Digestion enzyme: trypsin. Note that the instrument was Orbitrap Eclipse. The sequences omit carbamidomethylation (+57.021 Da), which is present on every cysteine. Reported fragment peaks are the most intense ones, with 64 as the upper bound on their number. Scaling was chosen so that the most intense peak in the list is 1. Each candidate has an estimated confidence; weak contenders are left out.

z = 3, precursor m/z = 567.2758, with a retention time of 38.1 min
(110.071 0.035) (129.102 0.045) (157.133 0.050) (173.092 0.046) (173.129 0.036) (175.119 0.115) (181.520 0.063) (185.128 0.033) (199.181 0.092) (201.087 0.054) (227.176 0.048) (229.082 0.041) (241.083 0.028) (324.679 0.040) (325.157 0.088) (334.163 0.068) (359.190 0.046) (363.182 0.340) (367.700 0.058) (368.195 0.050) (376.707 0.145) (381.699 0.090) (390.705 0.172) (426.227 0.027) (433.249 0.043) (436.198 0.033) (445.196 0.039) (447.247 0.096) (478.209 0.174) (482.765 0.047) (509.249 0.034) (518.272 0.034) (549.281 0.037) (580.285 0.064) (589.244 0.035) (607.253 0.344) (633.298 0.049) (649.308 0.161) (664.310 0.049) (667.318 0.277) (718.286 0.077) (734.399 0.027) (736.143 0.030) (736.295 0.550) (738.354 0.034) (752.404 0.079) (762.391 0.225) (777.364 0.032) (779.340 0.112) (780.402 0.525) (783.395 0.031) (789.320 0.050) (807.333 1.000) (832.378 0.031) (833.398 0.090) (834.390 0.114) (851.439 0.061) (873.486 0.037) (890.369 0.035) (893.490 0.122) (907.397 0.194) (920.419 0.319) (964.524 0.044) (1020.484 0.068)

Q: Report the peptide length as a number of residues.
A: It has 16 residues.

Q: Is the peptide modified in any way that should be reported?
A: No, none.

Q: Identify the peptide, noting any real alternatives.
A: KDHGAASILAEEDGMR
Chance of being right: 99%

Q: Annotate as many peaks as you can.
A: y(1) = 175.119; y(3) = 363.182; y(4) = 478.209; y(5) = 607.253; y(6) = 736.295; y(7) = 807.333; y(8) = 920.419; b(5) = 509.249; b(6) = 580.285; b(7) = 667.318; b(7)^2+ = 334.163; b(8) = 780.402; b(8)^2+ = 390.705; b(9) = 893.490; b(9)^2+ = 447.247; b(10) = 964.524; b(10)^2+ = 482.765; y(5)-H2O = 589.244; y(6)-H2O = 718.286; y(7)-H2O = 789.320; y(15)-H2O^2+ = 777.364; b(7)-H2O = 649.308; b(7)-H2O^2+ = 325.157; b(8)-H2O = 762.391; b(8)-H2O^2+ = 381.699; a(8) = 752.404; int(LA-CO) = 157.133; int(AE-CO) = 173.092; int(LA) = 185.128; int(IL-CO) = 199.181; int(AE) = 201.087; int(IL) = 227.176; H immonium = 110.071

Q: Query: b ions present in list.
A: b5, b6, b7, b8, b9 and b10.

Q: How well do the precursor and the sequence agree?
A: Calculation gives m/z 567.2738, hence an error of +3.5 ppm.

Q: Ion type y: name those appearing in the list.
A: y1, y3, y4, y5, y6, y7 and y8.

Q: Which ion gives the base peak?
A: Assignment for m/z 807.333: y(7), i.e. the last 7 residues (AEEDGMR), charge 1+.